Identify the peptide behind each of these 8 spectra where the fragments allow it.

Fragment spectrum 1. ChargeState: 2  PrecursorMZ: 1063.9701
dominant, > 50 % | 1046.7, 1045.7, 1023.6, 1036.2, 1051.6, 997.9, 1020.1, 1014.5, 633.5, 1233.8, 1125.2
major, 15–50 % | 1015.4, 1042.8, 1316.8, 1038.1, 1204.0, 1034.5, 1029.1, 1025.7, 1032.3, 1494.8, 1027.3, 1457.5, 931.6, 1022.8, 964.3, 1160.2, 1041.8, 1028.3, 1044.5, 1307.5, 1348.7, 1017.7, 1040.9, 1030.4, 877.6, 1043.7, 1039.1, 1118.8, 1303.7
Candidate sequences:
1) SSSETSSDLDENLEGQVSSR (about even, 60%)
Ion assignments:
633.5  y6+
1233.8  y11+
1494.8  b14+
877.6  b9-NH3+
1118.8  y10+

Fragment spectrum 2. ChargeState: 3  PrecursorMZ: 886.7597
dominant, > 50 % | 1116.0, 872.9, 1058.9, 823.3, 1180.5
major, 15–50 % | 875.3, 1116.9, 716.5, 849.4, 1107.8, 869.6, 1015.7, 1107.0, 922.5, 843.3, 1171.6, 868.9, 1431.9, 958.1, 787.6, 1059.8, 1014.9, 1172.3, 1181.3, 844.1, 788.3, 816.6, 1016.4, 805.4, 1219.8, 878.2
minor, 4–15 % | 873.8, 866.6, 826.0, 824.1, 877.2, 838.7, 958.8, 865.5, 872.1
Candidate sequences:
1) (ac)-ADAENSDAVVAPALEKDEEETTALK (highly likely, 90%)
Calculated mass: 2657.2556 Da
Ion assignments:
1116.0  y21++
872.9  y16++
1058.9  y20++
823.3  y15++
1180.5  y22++
849.4  y24+++
922.5  y17++
787.6  y14++
1014.9  y19++

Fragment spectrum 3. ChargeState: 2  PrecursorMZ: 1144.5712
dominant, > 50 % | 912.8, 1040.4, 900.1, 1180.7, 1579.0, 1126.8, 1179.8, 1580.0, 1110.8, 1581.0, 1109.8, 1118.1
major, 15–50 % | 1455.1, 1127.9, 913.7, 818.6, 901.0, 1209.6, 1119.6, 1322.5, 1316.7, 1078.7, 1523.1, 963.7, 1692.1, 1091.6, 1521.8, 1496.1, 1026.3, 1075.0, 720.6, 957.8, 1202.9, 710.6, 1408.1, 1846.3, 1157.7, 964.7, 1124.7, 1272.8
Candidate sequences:
1) GAEILLLGDNITDGWTDDLEK (highly likely, 90%)
Calculated mass: 2287.1220 Da
Ion assignments:
1579.0  y14+
1179.8  y10+
1580.0  y14+ M+1
1109.8  b11+
1078.7  y9+
963.7  y8+
1692.1  y15+
1521.8  y13+
720.6  y6+
710.6  b7+
964.7  y8+ M+1

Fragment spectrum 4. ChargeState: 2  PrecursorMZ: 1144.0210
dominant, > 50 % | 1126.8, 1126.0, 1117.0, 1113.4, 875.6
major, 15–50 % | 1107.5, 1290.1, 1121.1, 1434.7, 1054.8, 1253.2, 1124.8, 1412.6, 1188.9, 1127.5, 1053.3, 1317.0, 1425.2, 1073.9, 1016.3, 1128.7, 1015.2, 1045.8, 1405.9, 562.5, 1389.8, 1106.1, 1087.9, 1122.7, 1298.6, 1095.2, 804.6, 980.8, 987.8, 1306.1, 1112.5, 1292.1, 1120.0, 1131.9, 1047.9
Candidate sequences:
1) SSDGEM(ox)FEVDEAVALESQTVK (highly likely, 90%)
Calculated mass: 2286.0209 Da
Ion assignments:
1113.4  b10+
875.6  y8+
1290.1  y12+
1412.6  b13+
1045.8  y10+
562.5  y5+
804.6  y7+

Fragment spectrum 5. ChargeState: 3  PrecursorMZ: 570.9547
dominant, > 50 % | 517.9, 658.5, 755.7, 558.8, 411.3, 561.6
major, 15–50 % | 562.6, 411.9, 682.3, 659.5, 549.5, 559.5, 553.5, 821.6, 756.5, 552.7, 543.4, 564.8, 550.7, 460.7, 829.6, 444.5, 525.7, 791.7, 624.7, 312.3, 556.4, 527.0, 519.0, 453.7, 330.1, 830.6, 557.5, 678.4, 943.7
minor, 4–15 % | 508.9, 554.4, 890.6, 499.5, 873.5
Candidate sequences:
1) SNFDDVLVPPDHISR (highly likely, 90%)
Calculated mass: 1709.8373 Da
Ion assignments:
755.7  y13++
411.3  y7++
682.3  y12++
821.6  y7+
460.7  y8++
624.7  y11++
678.4  b6+
890.6  b8+

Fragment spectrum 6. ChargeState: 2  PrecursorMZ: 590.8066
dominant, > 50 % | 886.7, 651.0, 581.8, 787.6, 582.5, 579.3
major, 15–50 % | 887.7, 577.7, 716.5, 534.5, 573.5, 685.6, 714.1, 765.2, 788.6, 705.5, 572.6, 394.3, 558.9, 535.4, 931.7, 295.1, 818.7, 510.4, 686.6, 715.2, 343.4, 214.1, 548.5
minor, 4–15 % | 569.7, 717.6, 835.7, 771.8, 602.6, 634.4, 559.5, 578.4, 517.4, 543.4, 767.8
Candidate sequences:
1) FM(ox)VANGLDVAK (almost certain, 99%)
Calculated mass: 1179.5958 Da
Ion assignments:
886.7  y9+
581.8  p-H2O++
787.6  y8+
579.3  b5+
887.7  y9+ M+1
716.5  y7+
788.6  y8+ M+1
394.3  b3+
295.1  b2+
717.6  y7+ M+1
602.6  y6+
517.4  y10++

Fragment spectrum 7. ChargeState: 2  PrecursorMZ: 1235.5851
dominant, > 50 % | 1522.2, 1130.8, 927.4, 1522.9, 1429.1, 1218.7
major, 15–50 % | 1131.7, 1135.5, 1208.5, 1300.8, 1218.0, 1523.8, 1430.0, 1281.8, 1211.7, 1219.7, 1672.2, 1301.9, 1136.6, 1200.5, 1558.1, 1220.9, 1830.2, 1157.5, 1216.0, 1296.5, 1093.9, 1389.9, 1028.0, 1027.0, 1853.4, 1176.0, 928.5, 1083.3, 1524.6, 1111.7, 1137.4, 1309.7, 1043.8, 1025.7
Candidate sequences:
1) NSPDDLSALEGAAVSYAELGEYAK (highly likely, 90%)
Calculated mass: 2469.1547 Da
Ion assignments:
1130.8  y10+
1429.1  y14+
1131.7  y10+ M+1
1135.5  y22++
1300.8  y12+
1430.0  y14+ M+1
1301.9  y12+ M+1
1558.1  y15+
1043.8  y9+
1025.7  b10-NH3+

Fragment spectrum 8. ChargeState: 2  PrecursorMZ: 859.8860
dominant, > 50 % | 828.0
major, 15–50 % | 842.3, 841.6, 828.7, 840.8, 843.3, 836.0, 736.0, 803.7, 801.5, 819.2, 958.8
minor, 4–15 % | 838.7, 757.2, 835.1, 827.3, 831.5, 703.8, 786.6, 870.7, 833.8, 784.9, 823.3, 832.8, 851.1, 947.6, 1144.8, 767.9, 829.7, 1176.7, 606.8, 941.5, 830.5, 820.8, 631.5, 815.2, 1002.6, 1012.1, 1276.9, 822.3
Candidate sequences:
1) LAEETSAM(ox)HEATAGER (highly likely, 90%)
Calculated mass: 1717.7577 Da
Ion assignments:
831.5  b8-H2O+
851.1  p-H2O++
767.9  y14++
631.5  b6+

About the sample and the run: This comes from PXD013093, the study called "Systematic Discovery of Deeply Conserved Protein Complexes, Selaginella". Organism of origin: Selaginella moellendorffii. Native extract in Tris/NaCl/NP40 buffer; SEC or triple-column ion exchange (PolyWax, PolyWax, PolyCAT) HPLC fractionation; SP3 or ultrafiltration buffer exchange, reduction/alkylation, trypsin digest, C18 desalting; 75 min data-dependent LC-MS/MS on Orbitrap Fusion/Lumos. Enzymatic digestion was performed using trypsin. MS used: Orbitrap Fusion Lumos. Fragment tolerance: 0.5 m/z.